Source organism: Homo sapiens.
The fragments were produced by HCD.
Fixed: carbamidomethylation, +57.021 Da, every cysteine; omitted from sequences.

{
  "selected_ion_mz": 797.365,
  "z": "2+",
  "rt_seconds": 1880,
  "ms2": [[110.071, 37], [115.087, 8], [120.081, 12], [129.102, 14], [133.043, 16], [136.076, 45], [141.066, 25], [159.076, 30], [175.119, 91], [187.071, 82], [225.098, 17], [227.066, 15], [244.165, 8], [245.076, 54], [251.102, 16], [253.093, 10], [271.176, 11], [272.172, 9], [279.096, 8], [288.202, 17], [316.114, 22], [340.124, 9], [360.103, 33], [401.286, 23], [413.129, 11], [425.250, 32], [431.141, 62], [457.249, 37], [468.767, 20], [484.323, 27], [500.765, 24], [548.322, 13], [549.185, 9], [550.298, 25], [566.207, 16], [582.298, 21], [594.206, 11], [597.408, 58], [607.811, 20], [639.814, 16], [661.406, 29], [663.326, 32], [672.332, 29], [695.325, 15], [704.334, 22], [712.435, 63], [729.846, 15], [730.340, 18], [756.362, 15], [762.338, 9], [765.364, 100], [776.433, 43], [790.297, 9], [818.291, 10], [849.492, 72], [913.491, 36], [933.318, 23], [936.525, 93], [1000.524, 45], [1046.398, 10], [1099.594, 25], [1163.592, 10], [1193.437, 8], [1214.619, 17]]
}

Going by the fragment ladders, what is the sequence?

Since the precursor at m/z 797.365 has charge 2+, its neutral mass is 1592.715 Da.

y series, read from the C-terminus, beginning at water plus a proton (19.018):
y1 175.119: +156.101 = R
y2 288.202: +113.083 = L/I
y3 401.286: +113.084 = L/I
y4 548.322: +147.036 = M(+15.99)
y5 661.406: +113.084 = L/I
y6 776.433: +115.027 = D
y7 913.491: +137.058 = H
y8 1000.524: +87.033 = S
y9 1163.592: +163.068 = Y
End of the y ladder to MH+: 430.13 = residues left unassigned

Series: b; read from: N-terminus; start: a proton (1.007):
b ion 187.071: +186.064 = possibly W, or A + D, or E + G (order not shown)
b ion 316.114: +129.043 = E
b ion 431.141: +115.027 = D
b ion 594.206: +163.065 = Y
b ion 818.291: +224.085 = possibly H + S (order not shown)
b ion 933.318: +115.027 = D
b ion 1046.398: +113.080 = L/I
b ion 1193.437: +147.039 = M(+15.99)
(MH+ - H2O) less the final b ion: 382.28 = residues left unassigned

Result: [186.064]EDYSHDLM[+15.9949]LLR, incomplete where a mass is shown. L is written for L/I.

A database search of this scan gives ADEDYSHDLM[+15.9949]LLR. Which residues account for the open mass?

186.064: AD, 186.064 by calculation
Peptide mass: 1592.714 Da (calculated).

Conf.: 0.99
Fragment ions: 765.364 [parent-CH4SO(2+)], 936.525 [y8-CH4SO], 175.119 [y1], 187.071 [b2], 849.492 [y7-CH4SO], 712.435 [y6-CH4SO], 431.141 [b4], 597.408 [y5-CH4SO], 245.076 [internal-DE], 136.076 [imm Y], 1000.524 [y8], 776.433 [y6], 110.071 [imm H], 457.249 [y7(2+)], 913.491 [y7], 360.103 [internal-DED], 425.250 [y7-CH4SO(2+)], 159.076 [a2], 661.406 [y5], 672.332 [y11-CH4SO(2+)], 484.323 [y4-CH4SO], 1099.594 [y9-CH4SO], 550.298 [y9-CH4SO(2+)], 500.765 [y8(2+)], 933.318 [b8], 401.286 [y3], 316.114 [b3], 704.334 [y11(2+)], 582.298 [y9(2+)], 607.811 [y10-CH4SO(2+)], 468.767 [y8-CH4SO(2+)], 288.202 [y2], 225.098 [internal-SH], 1214.619 [y10-CH4SO], 251.102 [internal-YS], 639.814 [y10(2+)], 566.207 [a5], 227.066 [internal-DE-H2O], 695.325 [y11-H2O(2+)], 548.322 [y4], 413.129 [b4-H2O], 271.176 [y2-NH3], 594.206 [b5], 1163.592 [y9], 253.093 [internal-HD], 1046.398 [b9], 818.291 [b7], 340.124 [internal-SHD], 790.297 [a7], 1193.437 [b10], 279.096 [internal-DY]